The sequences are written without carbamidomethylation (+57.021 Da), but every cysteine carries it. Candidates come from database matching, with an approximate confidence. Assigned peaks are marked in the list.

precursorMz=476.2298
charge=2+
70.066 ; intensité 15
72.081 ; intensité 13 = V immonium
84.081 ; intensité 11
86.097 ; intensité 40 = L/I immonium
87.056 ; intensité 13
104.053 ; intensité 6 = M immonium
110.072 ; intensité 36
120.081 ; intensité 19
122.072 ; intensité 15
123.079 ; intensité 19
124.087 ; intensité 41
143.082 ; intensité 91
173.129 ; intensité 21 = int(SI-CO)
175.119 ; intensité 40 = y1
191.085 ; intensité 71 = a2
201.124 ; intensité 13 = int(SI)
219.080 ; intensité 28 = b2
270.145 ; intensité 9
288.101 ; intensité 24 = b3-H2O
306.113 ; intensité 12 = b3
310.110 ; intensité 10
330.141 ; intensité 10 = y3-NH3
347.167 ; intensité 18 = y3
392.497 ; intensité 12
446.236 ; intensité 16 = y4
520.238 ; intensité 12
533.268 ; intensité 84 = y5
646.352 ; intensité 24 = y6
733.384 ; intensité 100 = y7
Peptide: SMSISVGDR (fairly confident)
Modified residues: none
Theoretical neutral mass: 950.4491 Da
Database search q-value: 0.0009
Precursor neutral mass: 950.445 Da
Order not fixed by the main ion series: S1-M2, G7-D8

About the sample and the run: This sample is of Rattus norvegicus origin. Digestion was done with trypsin.